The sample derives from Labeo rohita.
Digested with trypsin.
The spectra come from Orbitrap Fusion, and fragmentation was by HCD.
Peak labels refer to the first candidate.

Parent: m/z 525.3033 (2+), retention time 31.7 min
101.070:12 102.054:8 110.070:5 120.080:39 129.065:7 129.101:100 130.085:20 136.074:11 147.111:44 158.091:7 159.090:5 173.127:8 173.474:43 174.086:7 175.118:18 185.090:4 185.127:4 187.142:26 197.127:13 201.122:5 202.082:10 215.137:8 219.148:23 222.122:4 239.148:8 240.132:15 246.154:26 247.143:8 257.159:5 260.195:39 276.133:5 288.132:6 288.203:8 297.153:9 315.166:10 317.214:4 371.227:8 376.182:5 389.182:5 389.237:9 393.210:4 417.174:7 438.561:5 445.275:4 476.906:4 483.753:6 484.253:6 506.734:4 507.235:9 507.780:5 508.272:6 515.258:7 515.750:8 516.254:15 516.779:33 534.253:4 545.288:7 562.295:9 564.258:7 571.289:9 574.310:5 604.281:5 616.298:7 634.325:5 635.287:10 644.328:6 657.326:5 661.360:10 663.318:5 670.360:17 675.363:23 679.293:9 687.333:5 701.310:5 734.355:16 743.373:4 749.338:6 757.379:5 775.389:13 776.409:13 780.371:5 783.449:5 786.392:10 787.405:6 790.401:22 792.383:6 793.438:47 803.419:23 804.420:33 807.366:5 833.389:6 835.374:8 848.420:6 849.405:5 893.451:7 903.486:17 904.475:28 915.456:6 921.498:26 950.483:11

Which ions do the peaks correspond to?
{"y1": 147.11, "y2": 260.20, "y3": 389.24, "y7": 793.44, "y8": 921.50, "b2": 257.16, "b5": 562.30, "b6": 661.36, "b7": 790.40, "b8": 903.49, "y1-18": 129.10, "y1-17": 130.09, "y3-18": 371.23, "y7-17": 776.41, "y8-17": 904.48, "b2-18": 239.15, "b2-17": 240.13, "b3-17": 297.15, "b6-17": 644.33, "FVE internal": 376.18, "Q immonium": 101.07, "E immonium": 102.05, "F immonium": 120.08}

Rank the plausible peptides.
KQGTFVELK - 0.99

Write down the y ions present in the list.
y1, y2, y3, y7 and y8.